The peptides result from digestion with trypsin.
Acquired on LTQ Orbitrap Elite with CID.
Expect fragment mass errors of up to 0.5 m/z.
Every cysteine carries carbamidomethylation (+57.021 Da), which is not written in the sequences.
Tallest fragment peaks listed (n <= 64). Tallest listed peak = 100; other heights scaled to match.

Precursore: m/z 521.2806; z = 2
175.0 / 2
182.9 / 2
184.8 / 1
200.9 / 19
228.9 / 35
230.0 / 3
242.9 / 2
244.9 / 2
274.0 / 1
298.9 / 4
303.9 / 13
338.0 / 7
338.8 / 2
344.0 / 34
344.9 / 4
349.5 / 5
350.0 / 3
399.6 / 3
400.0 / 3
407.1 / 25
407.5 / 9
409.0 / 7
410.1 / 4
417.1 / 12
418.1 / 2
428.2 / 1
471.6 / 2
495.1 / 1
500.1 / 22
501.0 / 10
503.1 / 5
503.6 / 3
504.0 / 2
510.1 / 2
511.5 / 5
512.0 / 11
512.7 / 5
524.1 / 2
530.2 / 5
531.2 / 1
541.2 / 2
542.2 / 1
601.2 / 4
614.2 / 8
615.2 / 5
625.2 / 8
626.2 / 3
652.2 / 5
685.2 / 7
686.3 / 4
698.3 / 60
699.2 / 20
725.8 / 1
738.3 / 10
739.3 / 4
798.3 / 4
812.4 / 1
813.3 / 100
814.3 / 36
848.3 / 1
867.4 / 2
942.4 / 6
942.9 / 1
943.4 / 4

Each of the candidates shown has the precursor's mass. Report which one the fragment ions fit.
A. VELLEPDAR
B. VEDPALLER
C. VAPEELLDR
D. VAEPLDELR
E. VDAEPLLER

Chosen: B (VEDPALLER). The matched b and y ions number 8 for A, 17 for B, 4 for C, 7 for D and 10 for E.

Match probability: 0.99
Annotated peaks: 813.3 y_7+, 698.3 y_6+, 814.3 y_7+ iso1, 228.9 b_2+, 344.0 b_3+, 407.1 y_7++, 699.2 y_6+ iso1, 200.9 a_2+, 303.9 y_2+, 417.1 y_3+, 512.0 b_5+, 738.3 b_7+, 625.2 b_6+, 942.4 y_8+, 530.2 y_4+, 349.5 y_6++, 739.3 b_7+ iso1, 601.2 y_5+, 626.2 b_6+ iso1, 400.0 y_3-NH3+, 175.0 y_1+, 418.1 y_3+ iso1, 531.2 y_4+ iso1